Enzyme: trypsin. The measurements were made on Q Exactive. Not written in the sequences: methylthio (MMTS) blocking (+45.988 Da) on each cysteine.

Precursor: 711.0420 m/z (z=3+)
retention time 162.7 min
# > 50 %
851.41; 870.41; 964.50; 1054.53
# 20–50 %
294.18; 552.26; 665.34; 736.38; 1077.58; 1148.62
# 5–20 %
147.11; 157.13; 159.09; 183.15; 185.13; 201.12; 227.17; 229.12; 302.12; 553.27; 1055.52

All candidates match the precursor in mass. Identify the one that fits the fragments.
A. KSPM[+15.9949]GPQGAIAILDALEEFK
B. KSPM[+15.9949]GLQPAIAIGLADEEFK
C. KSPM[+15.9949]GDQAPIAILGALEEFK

(A)
Matched b and y ion counts: 11 for A, 4 for B and 5 for C.

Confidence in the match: high
What each peak is: 147.11: y1 | 157.13: AI-CO internal | 185.13: AI internal | 201.12: LD-CO internal | 227.17: IL internal | 229.12: LD internal | 294.18: y2 | 552.26: y4 | 665.34: y5 | 736.38: y6 | 851.41: y7 | 870.41: b9 | 964.50: y8 | 1054.53: b11 | 1077.58: y9 | 1148.62: y10